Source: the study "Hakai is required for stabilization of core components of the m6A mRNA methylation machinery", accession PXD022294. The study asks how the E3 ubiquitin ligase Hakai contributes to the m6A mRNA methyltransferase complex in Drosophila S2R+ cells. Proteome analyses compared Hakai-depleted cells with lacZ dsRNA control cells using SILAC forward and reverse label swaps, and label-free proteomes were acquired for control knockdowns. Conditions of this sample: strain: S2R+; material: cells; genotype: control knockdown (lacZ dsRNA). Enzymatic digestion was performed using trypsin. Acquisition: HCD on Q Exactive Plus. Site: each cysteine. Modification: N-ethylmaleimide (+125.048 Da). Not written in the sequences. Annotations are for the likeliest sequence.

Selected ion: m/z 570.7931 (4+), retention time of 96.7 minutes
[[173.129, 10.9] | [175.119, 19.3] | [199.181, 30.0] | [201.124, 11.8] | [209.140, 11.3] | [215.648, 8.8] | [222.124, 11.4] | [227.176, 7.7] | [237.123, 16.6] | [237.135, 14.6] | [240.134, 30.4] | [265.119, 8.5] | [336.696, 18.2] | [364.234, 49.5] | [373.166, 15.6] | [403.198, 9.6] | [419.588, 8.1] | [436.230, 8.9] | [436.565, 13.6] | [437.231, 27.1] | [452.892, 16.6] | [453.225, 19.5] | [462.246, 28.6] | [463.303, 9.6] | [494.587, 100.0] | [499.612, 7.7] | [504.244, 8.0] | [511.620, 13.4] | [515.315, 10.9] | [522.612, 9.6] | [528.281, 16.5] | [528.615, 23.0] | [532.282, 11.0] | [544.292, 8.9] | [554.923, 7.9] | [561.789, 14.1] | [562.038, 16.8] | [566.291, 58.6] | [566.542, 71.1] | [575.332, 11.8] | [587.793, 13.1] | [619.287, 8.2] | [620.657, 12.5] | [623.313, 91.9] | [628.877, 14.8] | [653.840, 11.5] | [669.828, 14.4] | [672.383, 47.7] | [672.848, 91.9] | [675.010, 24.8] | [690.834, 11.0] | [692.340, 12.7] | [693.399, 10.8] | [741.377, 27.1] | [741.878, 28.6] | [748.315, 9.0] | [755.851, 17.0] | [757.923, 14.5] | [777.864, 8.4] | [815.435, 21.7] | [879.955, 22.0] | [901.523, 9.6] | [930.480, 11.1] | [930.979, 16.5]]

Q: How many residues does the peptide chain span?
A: Its length is 18 residues.

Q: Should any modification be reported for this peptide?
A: No reportable modification.

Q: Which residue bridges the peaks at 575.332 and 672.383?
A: Here the gap is 97.051, a match for proline (P) with its residue mass of 97.053.

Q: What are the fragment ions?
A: 175.119 = y1 +R | 462.246 = y3 +WT | 575.332 = y4 +I | 672.383 = y5 +P | 336.696 = y5(2+) | 901.523 = y7 +TK | 515.315 = y8(2+) +K | 628.877 = y10(2+) +LN | 419.588 = y10(3+) | 693.399 = y11(2+) +E | 757.923 = y12(2+) +E | 815.435 = y13(2+) +D | 879.955 = y14(2+) +E | 930.480 = y15(2+) +T | 620.657 = y15(3+) | 675.010 = y16(3+) +Y | 240.134 = b2-H2O | 403.198 = b3-H2O | 504.244 = b4-H2O | 748.315 = b6-H2O | 566.291 = p-H2O(4+) | 566.542 = p-NH3(4+) | 930.979 = y15(2+) iso1

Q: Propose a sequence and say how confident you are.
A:
#1 EKYTEDEELNKTKPIWTR, probability 0.99

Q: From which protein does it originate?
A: Heat shock protein 83 (Hsp83, P02828), residues 267 to 284.

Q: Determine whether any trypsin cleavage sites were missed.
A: It contains 2, located after K2 and K11.

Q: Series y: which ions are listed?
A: y1, y3, y4, y5, y7, y8, y10, y11, y12, y13, y14, y15 and y16.